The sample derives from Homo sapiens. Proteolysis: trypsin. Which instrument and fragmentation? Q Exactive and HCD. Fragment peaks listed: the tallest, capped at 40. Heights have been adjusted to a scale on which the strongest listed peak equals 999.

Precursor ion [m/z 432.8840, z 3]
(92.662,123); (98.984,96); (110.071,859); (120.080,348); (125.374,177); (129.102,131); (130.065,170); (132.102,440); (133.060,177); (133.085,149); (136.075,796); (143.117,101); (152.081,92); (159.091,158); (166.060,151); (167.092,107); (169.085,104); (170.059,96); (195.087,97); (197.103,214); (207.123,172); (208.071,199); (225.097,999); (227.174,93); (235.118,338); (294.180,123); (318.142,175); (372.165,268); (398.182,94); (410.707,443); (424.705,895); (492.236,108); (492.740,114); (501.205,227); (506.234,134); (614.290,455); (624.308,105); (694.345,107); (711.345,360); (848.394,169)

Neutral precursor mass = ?
1295.630 Da. Working: subtract the proton mass 1.00728 from the m/z, then multiply by 3.

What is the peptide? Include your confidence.
SHFELPHYPGL, probability 99%

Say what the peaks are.
225.097: b2+, 424.705: b7++, 110.071: immonium H, 136.075: immonium Y, 614.290: b5+, 132.102: y1+, 711.345: b6+, 120.080: immonium F, 235.118: internal PH, 372.165: b3+, 501.205: b4+, 197.103: a2+, 318.142: internal YPG, 207.123: internal PH-CO, 848.394: b7+, 506.234: b8++, 398.182: internal PHY

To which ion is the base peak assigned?
The ion observed at m/z 225.097 is b2+. It represents the first 2 residues (SH), charge 1+.

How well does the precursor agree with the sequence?
m/z (calc) = 432.8839; error = +0.2 ppm.

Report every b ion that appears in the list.
b2, b3, b4, b5, b6, b7 and b8.

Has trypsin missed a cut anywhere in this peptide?
Count: 0.